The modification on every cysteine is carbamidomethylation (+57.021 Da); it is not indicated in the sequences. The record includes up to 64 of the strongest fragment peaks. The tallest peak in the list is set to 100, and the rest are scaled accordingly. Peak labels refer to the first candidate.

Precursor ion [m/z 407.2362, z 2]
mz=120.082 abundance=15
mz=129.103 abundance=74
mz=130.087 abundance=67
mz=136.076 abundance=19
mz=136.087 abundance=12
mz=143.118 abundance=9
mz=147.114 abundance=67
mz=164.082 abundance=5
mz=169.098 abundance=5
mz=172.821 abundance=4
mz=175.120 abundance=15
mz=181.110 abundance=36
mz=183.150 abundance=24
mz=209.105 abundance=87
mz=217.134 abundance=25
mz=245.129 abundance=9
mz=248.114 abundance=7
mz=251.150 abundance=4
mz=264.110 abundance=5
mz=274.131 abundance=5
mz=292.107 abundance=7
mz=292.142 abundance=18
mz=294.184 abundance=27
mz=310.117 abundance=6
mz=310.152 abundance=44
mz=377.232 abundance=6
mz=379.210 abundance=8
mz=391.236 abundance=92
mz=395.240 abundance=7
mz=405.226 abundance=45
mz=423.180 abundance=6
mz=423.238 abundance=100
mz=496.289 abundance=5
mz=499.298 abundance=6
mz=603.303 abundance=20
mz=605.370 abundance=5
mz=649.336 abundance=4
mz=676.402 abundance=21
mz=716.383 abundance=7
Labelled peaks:
423.238	b4
391.236	y3
209.105	b2
129.103	y1-H2O
147.114	y1
130.087	y1-NH3
405.226	b4-H2O
310.152	b3
181.110	a2
294.184	y2
217.134	internal PF-CO
676.402	y6
292.142	b3-H2O
120.082	imm. F
245.129	internal PF
395.240	a4
605.370	y5
Rank 1: HATIPFK - confident
Modifications: none; Explained intensity: 80%; Backbone bonds with an ion: 6 of 6; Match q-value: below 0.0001; Precursor neutral mass: 812.458 Da

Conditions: The sample comes from Arabidopsis thaliana. Recorded for this sample: strain: Col-0; genotype: wild type; material: seedlings (cotyledons); treatment: lincomycin; time: 6 days after sowing; extract: soluble protein fraction. Cleavage enzyme: trypsin. The measurements were made on Q Exactive.